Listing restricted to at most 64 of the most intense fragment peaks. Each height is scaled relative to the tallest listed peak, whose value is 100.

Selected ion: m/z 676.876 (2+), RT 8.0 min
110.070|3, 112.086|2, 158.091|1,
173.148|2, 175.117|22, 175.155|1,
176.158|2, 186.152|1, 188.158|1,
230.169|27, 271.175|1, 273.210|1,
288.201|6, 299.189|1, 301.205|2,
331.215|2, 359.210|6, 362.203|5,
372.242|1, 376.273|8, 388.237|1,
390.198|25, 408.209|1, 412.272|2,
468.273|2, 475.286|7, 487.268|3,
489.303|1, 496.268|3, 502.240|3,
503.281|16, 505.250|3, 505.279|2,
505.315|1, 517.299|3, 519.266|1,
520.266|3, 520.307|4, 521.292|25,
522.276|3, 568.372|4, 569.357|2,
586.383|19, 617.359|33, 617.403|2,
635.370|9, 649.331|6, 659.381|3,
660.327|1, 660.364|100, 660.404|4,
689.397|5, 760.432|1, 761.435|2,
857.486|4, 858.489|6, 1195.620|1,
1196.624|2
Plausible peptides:
1. [+229.1629]-EHPAPSEK[+229.1629], 0.90
Modified residues: a TMT 6/10/11-plex tag on the N-terminus and a TMT 6/10/11-plex tag on K8
Molecular formula: C54[13C]8H99N13[15N]2O18
Theoretical neutral mass: 1351.7502 Da
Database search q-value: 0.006
Precursor neutral mass: 1351.737 Da
Labelled peaks: 376.273: y1; 505.315: y2; 689.397: y4; 760.432: y5; 857.486: y6; 359.210: b1; 496.268: b2; 331.215: a1; 468.273: a2; 110.070: imm(H); 230.169: whole tag

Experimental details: The proteins had been digested by trypsin. For these spectra the fragmentation method was HCD.